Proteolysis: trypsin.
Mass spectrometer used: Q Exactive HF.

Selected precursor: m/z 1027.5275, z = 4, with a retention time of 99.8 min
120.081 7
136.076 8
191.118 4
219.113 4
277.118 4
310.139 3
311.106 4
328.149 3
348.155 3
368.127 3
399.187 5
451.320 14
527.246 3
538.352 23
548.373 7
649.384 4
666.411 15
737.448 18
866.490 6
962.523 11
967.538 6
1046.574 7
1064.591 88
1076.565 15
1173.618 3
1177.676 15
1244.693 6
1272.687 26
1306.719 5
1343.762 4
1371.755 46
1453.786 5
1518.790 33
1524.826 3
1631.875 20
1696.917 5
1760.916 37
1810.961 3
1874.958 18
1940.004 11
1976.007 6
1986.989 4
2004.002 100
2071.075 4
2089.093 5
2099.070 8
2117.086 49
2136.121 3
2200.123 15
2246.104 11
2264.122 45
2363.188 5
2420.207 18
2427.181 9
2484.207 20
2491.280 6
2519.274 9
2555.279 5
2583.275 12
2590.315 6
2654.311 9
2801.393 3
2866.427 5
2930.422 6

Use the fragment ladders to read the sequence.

Taking the precursor at m/z 1027.5275 with its charge of 4+, we get a neutral mass of 4106.081 Da.

y ions read from the C-terminal end; the starting point is water plus a proton (19.018):
y1 451.320: +432.302 = K(+304.21)
y2 538.352: +87.032 = S
y3 666.411: +128.059 = Q
y4 737.448: +71.037 = A
y5 866.490: +129.042 = E
y6 967.538: +101.048 = T
y7 1064.591: +97.053 = P
y8 1177.676: +113.085 = L/I
y9 1306.719: +129.043 = E
y10 1453.786: +147.067 = F
y11 1524.826: +71.040 = A
Difference between MH+ and the last y ion: 2582.26 = residues left unassigned

For the b series, read from the N-terminus and start from a proton (1.007):
b(n) 962.523: +961.516 = residues left unassigned
b(n) 1076.565: +114.042 = N
b(n) 1173.618: +97.053 = P
b(n) 1272.687: +99.069 = V
b(n) 1371.755: +99.068 = V
b(n) 1518.790: +147.035 = M(+15.99)
b(n) 1631.875: +113.085 = L/I
b(n) 1760.916: +129.041 = E
b(n) 1874.958: +114.042 = N
b(n) 2004.002: +129.044 = E
b(n) 2117.086: +113.084 = L/I
b(n) 2264.122: +147.036 = M(+15.99)
b(n) 2427.181: +163.059 = Y
b(n) 2484.207: +57.026 = G
b(n) 2583.275: +99.068 = V
b(n) 2654.311: +71.036 = A
b(n) 2801.393: +147.082 = F
b(n) 2930.422: +129.029 = E

That gives [961.516]NPVVM(+15.99)LENELM(+15.99)YGVAFELPTEAQSK(+304.21); these steps do not settle the rest. L stands for leucine or isoleucine, which have the same mass.

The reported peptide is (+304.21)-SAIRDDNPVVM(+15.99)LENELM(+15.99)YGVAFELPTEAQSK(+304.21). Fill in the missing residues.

(+304.21)-SAIRDD accounts for the 961.516 gap (calc. 961.515).
Total: 4106.084 Da calculated, 4106.081 Da from the precursor.

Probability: 0.99
Peak identities: imm F = 120.081 | imm Y = 136.076 | AF-CO internal = 191.118 | AF internal = 219.113 | FE internal = 277.118 | PTE-H2O internal = 310.139 | M(+15.99)Y internal = 311.106 | PTE internal = 328.149 | AFE internal = 348.155 | M(+15.99)YG internal = 368.127 | PTEA internal = 399.187 | y1 = 451.320 | PTEAQ internal = 527.246 | y2 = 538.352 | a3 = 548.373 | y3-NH3 = 649.384 | y3 = 666.411 | y4 = 737.448 | y5 = 866.490 | b6 = 962.523 | y6 = 967.538 | y7-H2O = 1046.574 | y7 = 1064.591 | b7 = 1076.565 | b8 = 1173.618 | y8 = 1177.676 | a9 = 1244.693 | b9 = 1272.687 | y9 = 1306.719 | a10 = 1343.762 | b10 = 1371.755 | y10 = 1453.786 | b11 = 1518.790 | y11 = 1524.826 | b12 = 1631.875 | b13-CH4SO = 1696.917 | b13 = 1760.916 | b14-CH4SO = 1810.961 | b14 = 1874.958 | b15-CH4SO = 1940.004 | a15 = 1976.007 | b15-NH3 = 1986.989 | b15 = 2004.002 | a16 = 2089.093 | b16-H2O = 2099.070 | b16 = 2117.086 | b17-CH4SO = 2200.123 | b17-H2O = 2246.104 | b17 = 2264.122 | b18-CH4SO = 2363.188 | b19-CH4SO = 2420.207 | b18 = 2427.181 | b19 = 2484.207 | b20-CH4SO = 2519.274 | a20 = 2555.279 | b20 = 2583.275 | b21-CH4SO = 2590.315 | b21 = 2654.311 | b22 = 2801.393 | b23-CH4SO = 2866.427 | b23 = 2930.422